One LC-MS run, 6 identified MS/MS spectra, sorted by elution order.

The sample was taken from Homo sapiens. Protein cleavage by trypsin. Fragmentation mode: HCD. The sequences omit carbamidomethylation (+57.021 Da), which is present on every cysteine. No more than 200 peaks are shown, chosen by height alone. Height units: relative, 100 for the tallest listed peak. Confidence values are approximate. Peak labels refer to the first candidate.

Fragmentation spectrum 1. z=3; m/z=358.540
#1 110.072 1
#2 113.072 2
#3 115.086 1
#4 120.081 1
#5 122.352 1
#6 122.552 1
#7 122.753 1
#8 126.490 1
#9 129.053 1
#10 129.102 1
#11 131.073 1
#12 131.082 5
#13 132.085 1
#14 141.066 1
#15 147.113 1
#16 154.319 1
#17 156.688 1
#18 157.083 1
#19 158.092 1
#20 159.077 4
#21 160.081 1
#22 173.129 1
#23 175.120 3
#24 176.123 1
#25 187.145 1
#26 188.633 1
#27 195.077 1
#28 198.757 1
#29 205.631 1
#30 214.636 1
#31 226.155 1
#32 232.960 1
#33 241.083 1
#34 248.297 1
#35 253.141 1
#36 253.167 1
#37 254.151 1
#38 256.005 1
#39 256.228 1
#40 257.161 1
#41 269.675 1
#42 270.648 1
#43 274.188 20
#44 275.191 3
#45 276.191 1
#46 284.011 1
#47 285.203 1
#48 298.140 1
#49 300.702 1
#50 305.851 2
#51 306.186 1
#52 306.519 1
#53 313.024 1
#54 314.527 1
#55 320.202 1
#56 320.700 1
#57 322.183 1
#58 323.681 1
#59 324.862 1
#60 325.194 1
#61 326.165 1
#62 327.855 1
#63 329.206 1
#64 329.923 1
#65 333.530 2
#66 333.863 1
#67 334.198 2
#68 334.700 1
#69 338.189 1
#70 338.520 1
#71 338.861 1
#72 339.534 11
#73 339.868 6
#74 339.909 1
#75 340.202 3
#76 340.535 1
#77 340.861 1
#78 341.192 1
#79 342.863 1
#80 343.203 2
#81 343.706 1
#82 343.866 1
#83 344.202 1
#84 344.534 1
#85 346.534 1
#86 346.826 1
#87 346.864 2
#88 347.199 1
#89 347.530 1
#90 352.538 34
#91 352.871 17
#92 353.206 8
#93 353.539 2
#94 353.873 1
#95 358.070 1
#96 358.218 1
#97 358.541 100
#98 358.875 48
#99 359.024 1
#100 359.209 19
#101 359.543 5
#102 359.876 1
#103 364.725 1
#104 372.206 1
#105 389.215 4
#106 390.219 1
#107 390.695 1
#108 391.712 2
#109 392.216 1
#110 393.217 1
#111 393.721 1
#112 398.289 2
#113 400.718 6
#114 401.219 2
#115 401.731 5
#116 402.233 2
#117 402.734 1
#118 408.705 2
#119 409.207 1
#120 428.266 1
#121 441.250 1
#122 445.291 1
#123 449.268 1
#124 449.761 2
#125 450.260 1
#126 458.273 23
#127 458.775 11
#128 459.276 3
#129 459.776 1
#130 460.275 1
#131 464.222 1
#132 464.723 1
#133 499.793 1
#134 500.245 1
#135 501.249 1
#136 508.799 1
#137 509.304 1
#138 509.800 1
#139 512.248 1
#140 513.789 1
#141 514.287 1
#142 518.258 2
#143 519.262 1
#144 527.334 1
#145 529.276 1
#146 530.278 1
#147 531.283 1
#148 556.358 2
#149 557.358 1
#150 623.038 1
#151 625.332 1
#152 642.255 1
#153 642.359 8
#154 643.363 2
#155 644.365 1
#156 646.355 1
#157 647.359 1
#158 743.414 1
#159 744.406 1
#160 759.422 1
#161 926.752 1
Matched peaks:
mz,ion
175.120,y1 +R
274.188,y2 +V
389.215,y3 +D
518.258,y4 +E
646.355,y5 +K
323.681,y5++
401.731,y6++ +R
458.273,y7++ +I
305.851,y7+++
508.799,y8++ +T
339.534,y8+++
159.077,b2 +GT
428.266,b4 +IR
214.636,b4++
556.358,b5 +K
343.203,b6++ +E
400.718,b7++ +D
158.092,y1-NH3
257.161,y2-NH3
500.245,y4-H2O
449.268,y7-H2O++
449.761,y7-NH3++
499.793,y8-H2O++
141.066,b2-H2O
254.151,b3-H2O
205.631,b4-H2O++
269.675,b5-H2O++
334.198,b6-H2O++
391.712,b7-H2O++
441.250,b8-H2O++
131.082,a2
352.538,precursor-H2O+++
358.541,precursor+++
285.203,internal-RK
398.289,internal-IRK
527.334,internal-IRKE
529.276,internal-RKED
132.085,a2 isotope
160.081,b2 isotope
176.123,y1 isotope
275.191,y2 isotope
306.186,y7+++ isotope
306.519,y7+++ 2nd isotope
334.700,b6-H2O++ isotope
339.868,y8+++ isotope
340.202,y8+++ 2nd isotope
340.535,y8+++ 3rd isotope
343.706,b6++ isotope
352.871,precursor-H2O+++ isotope
353.206,precursor-H2O+++ 2nd isotope
353.539,precursor-H2O+++ 3rd isotope
358.875,precursor+++ isotope
359.209,precursor+++ 2nd isotope
359.543,precursor+++ 3rd isotope
390.219,y3 isotope
392.216,b7-H2O++ isotope
401.219,b7++ isotope
402.233,y6++ isotope
402.734,y6++ 2nd isotope
450.260,y7-NH3++ isotope
458.775,y7++ isotope
459.276,y7++ 2nd isotope
459.776,y7++ 3rd isotope
509.304,y8++ isotope
519.262,y4 isotope
530.278,internal-RKED isotope
531.283,internal-RKED 2nd isotope
557.358,b5 isotope
647.359,y5 isotope
Shortlist:
#1 GTIRKEDVR - near certain
PTMs: none
Elemental formula: C44H80N16O15
Matched intensity: 88%
Species: Homo sapiens
Precursor neutral mass: 1072.598 Da

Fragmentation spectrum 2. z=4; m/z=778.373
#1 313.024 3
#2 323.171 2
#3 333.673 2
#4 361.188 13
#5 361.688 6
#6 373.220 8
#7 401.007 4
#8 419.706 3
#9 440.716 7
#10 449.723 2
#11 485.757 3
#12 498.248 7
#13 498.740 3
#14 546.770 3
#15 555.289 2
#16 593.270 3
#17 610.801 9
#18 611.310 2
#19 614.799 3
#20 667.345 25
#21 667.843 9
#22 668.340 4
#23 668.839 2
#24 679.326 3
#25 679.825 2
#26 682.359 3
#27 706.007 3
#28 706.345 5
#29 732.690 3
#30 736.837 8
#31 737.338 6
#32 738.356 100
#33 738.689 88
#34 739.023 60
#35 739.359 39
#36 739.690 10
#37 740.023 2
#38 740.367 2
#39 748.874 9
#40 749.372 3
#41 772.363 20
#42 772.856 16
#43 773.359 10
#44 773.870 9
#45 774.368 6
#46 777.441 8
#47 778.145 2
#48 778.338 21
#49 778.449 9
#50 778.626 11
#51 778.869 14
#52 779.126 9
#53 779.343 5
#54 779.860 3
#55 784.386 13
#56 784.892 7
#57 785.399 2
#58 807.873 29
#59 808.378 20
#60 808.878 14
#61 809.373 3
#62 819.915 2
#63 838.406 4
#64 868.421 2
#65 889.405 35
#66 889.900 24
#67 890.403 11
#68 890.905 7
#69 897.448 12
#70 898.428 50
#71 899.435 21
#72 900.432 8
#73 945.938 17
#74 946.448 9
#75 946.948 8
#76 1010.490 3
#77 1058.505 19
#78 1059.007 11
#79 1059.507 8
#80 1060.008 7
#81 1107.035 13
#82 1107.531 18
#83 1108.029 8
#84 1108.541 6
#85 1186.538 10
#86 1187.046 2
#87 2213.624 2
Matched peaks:
mz,ion
373.220,y3 +PTR
485.757,y9++
614.799,y11++ +EE
679.326,y12++ +E
736.837,y13++ +D
772.363,y14++ +A
807.873,y15++ +A
889.405,y16++ +Y
593.270,y16+++
945.938,y17++ +L
1058.505,y19++ +PQ
706.007,y19+++
1107.035,y20++ +P
738.356,y20+++
682.359,b6
898.428,b8 +SQ[Deamidated]
449.723,b8++
498.248,b9++ +P
546.770,b10++ +P
610.801,b11++ +Q
667.345,b12++ +L
748.874,b13++ +Y
784.386,b14++ +A
819.915,b15++ +A
440.716,b8-H2O++
868.421,b16-H2O++
773.870,precursor-H2O++++
323.171,internal-PPQ
667.843,b12++ isotope
668.340,b12++ 2nd isotope
668.839,b12++ 3rd isotope
679.825,y12++ isotope
706.345,y19+++ isotope
737.338,y13++ isotope
738.689,y20+++ isotope
739.023,y20+++ 2nd isotope
739.359,y20+++ 3rd isotope
749.372,b13++ isotope
784.892,b14++ isotope
785.399,b14++ 2nd isotope
808.378,y15++ isotope
808.878,y15++ 2nd isotope
809.373,y15++ 3rd isotope
889.900,y16++ isotope
890.403,y16++ 2nd isotope
890.905,y16++ 3rd isotope
899.435,b8 isotope
900.432,b8 2nd isotope
946.448,y17++ isotope
946.948,y17++ 2nd isotope
1059.007,y19++ isotope
1059.507,y19++ 2nd isotope
1060.008,y19++ 3rd isotope
1107.531,y20++ isotope
1108.029,y20++ 2nd isotope
1108.541,y20++ 3rd isotope
Shortlist:
#1 IRGPEESQ[Deamidated]PPQLYAADEEEAPGTRDPTR - very likely
PTMs: deamidation on Q8
Elemental formula: C131H204N38O50
Matched intensity: 80%
Species: Homo sapiens
Precursor neutral mass: 3109.463 Da

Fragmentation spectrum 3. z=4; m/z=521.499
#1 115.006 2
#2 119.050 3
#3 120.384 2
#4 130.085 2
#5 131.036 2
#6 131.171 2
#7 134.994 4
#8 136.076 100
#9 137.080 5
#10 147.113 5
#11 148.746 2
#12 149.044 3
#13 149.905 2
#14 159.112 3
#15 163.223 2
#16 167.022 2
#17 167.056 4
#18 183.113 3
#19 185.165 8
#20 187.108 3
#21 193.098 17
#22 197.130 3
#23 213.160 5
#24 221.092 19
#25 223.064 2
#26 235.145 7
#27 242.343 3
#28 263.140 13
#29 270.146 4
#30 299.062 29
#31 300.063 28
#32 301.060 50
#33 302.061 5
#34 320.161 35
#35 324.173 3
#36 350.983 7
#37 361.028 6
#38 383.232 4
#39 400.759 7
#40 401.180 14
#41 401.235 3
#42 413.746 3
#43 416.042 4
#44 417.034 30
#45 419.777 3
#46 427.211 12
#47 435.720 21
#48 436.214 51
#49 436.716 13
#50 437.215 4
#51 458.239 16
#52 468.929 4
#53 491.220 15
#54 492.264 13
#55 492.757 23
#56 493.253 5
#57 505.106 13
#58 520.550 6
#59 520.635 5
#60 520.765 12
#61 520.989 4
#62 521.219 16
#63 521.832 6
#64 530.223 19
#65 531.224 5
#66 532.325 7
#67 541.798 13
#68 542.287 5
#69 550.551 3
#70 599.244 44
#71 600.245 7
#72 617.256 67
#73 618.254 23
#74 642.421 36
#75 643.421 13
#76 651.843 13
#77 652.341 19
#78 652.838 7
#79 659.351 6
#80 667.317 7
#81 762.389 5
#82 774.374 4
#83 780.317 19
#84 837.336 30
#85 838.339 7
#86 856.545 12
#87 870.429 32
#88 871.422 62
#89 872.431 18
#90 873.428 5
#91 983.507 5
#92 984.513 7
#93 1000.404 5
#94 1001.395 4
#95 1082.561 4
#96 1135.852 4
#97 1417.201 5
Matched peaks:
mz,ion
147.113,y1 +K
774.374,y6
871.422,y7 +P
436.214,y7++
984.513,y8 +L
492.757,y8++
542.287,y9++ +V
401.180,b3 +RED
530.223,b4 +E
617.256,b5 +S
780.317,b6 +Y
837.336,b7 +G
1000.404,b8 +Y
130.085,y1-NH3
599.244,b5-H2O
185.165,internal-VL-CO
193.098,internal-YG-CO
213.160,internal-VL
221.092,internal-YG
235.145,internal-YV-CO
263.140,internal-YV
320.161,internal-GYV
136.076,imm Y
137.080,imm Y isotope
436.716,y7++ isotope
437.215,y7++ 2nd isotope
531.224,b4 isotope
600.245,b5-H2O isotope
618.254,b5 isotope
838.339,b7 isotope
872.431,y7 isotope
873.428,y7 2nd isotope
Shortlist:
#1 REDESYGYVLPN[Deamidated]HMMLK - near certain
PTMs: deamidation on N12
Elemental formula: C91H139N23O29S2
Matched intensity: 53%
Species: Homo sapiens
Precursor neutral mass: 2081.967 Da

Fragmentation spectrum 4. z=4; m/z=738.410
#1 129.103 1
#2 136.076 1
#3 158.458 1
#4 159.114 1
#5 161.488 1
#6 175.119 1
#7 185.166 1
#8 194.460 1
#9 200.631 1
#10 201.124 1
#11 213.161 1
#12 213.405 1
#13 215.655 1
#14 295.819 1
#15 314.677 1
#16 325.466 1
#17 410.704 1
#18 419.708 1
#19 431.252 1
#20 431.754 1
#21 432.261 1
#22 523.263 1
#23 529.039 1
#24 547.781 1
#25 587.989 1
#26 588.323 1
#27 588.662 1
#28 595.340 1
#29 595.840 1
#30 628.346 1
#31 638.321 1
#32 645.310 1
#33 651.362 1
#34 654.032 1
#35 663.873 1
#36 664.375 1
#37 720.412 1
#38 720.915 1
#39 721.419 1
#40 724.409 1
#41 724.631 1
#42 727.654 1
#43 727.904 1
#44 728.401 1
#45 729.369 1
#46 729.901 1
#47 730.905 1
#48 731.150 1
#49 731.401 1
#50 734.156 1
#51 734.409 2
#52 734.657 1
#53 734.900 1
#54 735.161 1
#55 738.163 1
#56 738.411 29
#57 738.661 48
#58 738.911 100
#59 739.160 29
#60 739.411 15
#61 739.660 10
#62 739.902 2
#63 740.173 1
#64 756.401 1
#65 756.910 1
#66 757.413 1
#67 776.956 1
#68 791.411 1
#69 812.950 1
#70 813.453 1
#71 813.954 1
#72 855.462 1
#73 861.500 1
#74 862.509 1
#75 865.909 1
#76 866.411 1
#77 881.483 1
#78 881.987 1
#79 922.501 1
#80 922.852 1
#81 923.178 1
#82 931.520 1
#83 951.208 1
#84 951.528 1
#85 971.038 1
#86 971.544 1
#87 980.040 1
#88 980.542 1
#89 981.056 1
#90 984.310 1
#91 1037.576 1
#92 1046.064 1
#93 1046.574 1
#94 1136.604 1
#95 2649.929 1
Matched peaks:
mz,ion
175.119,y1 +R
523.263,y4 +NSF
651.362,y5 +K
861.500,y7 +PL
431.252,y7++
1136.604,y10 +GSM
756.401,y13++ +LYV
812.950,y14++ +I
881.483,y15++ +H
587.989,y15+++
855.462,y22+++
595.340,b11++
663.873,b12++ +H
720.412,b13++ +I
776.956,b14++ +L
980.040,b18++
922.501,y16-NH3++
971.038,b18-H2O++
159.114,a2
734.156,precursor-NH3++++
738.411,precursor++++
201.124,internal-SI
136.076,imm Y
431.754,y7++ isotope
588.323,y15+++ isotope
588.662,y15+++ 2nd isotope
595.840,b11++ isotope
664.375,b12++ isotope
720.915,b13++ isotope
721.419,b13++ 2nd isotope
734.409,precursor-NH3++++ isotope
734.657,precursor-NH3++++ 2nd isotope
738.661,precursor++++ isotope
738.911,precursor++++ 2nd isotope
739.160,precursor++++ 3rd isotope
862.509,y7 isotope
881.987,y15++ isotope
971.544,b18-H2O++ isotope
980.542,b18++ isotope
Shortlist:
#1 VSSINSRFAKVHILYVGSMPLKNSFR - very likely
PTMs: none
Elemental formula: C134H216N38O35S
Matched intensity: 83%
Species: Homo sapiens
Precursor neutral mass: 2949.611 Da

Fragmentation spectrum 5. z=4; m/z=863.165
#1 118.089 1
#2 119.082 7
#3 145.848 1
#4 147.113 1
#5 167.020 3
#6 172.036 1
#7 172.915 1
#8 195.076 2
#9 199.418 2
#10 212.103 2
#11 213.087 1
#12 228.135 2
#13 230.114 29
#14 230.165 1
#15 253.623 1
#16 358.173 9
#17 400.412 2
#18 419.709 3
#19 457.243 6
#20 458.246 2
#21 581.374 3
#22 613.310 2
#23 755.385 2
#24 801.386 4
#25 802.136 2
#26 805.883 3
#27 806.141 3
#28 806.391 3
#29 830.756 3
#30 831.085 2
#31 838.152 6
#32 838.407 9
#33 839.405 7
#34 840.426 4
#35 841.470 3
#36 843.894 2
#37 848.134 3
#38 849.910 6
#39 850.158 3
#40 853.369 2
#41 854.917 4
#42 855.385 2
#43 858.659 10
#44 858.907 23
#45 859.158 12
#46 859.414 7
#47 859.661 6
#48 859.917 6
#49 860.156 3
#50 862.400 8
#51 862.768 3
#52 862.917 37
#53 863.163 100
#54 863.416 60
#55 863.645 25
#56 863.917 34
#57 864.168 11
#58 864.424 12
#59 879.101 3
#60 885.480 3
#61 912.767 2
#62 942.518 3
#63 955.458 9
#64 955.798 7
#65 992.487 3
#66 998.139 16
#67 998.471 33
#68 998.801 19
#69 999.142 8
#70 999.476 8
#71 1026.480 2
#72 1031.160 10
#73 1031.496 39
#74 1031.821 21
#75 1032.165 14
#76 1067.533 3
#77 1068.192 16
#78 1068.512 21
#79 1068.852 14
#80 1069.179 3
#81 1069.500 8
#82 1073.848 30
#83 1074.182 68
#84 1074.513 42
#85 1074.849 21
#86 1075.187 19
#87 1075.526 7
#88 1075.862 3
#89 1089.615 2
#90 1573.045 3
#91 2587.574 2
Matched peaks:
mz,ion
147.113,y1 +K
1067.533,y18++
998.139,y25+++
1031.160,y26+++ +V
1073.848,y27+++ +Q
230.114,b2 +TQ
358.173,b3 +Q
457.243,b4 +V
212.103,b2-H2O
213.087,b2-NH3
858.659,precursor-NH3++++
862.917,precursor++++
458.246,b4 isotope
858.907,precursor-NH3++++ isotope
859.158,precursor-NH3++++ 2nd isotope
859.414,precursor-NH3++++ 3rd isotope
863.163,precursor++++ isotope
863.416,precursor++++ 2nd isotope
998.471,y25+++ isotope
998.801,y25+++ 2nd isotope
999.142,y25+++ 3rd isotope
1031.496,y26+++ isotope
1074.182,y27+++ isotope
1074.513,y27+++ 2nd isotope
1074.849,y27+++ 3rd isotope
Shortlist:
#1 TQQVEQDMFAHPYQYELNHFTPADAVLQK as its M+1 isotope - very likely
PTMs: none
Elemental formula: C155H226N40O48S
Matched intensity: 61%
Species: Homo sapiens
Precursor neutral mass: 3448.631 Da (M+1 peak)

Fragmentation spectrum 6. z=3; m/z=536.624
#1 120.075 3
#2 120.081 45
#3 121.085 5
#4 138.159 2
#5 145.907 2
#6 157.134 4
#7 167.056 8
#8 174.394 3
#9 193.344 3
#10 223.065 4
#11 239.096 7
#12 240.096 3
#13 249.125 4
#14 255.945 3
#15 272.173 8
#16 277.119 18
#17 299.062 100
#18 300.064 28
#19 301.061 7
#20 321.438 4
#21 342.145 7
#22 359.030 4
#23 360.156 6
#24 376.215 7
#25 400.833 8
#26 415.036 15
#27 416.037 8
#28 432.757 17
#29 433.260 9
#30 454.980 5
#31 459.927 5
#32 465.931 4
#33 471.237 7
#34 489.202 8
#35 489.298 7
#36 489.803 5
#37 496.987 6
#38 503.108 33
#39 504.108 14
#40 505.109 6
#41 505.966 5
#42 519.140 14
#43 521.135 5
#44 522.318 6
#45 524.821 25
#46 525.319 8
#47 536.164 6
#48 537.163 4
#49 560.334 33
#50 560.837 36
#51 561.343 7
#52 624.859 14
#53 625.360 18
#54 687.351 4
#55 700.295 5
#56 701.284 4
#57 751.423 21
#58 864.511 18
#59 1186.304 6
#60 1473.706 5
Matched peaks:
mz,ion
272.173,y2 +PR
522.318,y4 +LH
751.423,y6 +TQ
376.215,y6++
864.511,y7 +L
432.757,y7++
489.298,y8++ +I
524.821,y9++ +A
560.334,y10++ +A
624.859,y11++ +E
465.931,y12+++ +F
360.156,b3 +[Gln->pyro-Glu]-QTF
489.202,b4 +E
342.145,b3-H2O
120.081,imm F
121.085,imm F isotope
433.260,y7++ isotope
489.803,y8++ isotope
525.319,y9++ isotope
560.837,y10++ isotope
561.343,y10++ 2nd isotope
625.360,y11++ isotope
Shortlist:
#1 [Gln->pyro-Glu]-QTFEAAILTQLHPR - near certain
PTMs: cyclisation to pyroglutamate on the N-terminus
Elemental formula: C73H114N20O21
Matched intensity: 46%
Species: Homo sapiens
Precursor neutral mass: 1606.850 Da